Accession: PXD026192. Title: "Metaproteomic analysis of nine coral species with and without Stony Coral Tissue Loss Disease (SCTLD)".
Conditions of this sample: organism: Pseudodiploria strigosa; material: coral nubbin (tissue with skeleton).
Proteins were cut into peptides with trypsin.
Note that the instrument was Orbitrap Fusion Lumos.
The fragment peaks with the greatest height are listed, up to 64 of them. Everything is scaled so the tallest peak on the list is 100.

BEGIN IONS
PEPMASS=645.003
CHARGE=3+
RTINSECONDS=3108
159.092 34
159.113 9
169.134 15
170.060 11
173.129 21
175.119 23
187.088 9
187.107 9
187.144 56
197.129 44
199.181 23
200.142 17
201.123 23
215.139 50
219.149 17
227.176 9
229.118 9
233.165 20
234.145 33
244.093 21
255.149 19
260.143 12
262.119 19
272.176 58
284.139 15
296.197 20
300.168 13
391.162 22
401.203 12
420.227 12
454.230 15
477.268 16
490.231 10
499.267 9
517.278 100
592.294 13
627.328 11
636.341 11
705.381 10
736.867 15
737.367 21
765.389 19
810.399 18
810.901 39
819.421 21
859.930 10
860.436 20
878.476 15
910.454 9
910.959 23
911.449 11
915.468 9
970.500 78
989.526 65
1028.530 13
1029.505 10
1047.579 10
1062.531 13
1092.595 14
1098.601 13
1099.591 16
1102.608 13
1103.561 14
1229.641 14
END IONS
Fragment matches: 234.145 [y2 +SK], 420.227 [y3 +W], 517.278 [y4 +P], 970.500 [y8], 1098.601 [y9 +K], 1229.641 [y10 +M], 736.867 [y12(2+) +NE], 810.399 [y13(2+) +F], 859.930 [y14(2+) +V], 910.454 [y15(2+) +T], 215.139 [b2 +IT], 499.267 [y4-H2O], 197.129 [b2-H2O], 296.197 [b3-H2O], 187.144 [a2], 391.162 [internal FNE], 454.230 [internal PENI], 490.231 [internal VFNE], 737.367 [internal PENIPW], 159.092 [immonium W], 860.436 [y14(2+) M+1]
Top hit: ITVFNEMKPENIPWSK, probability 0.99
Modified residues: none
Elemental formula: C89H137N21O25S
Theoretical neutral mass: 1931.9815 Da
Measured neutral mass: 1931.987 Da
Stretches of unproven order: N5-E6, P9-I12, S15-K16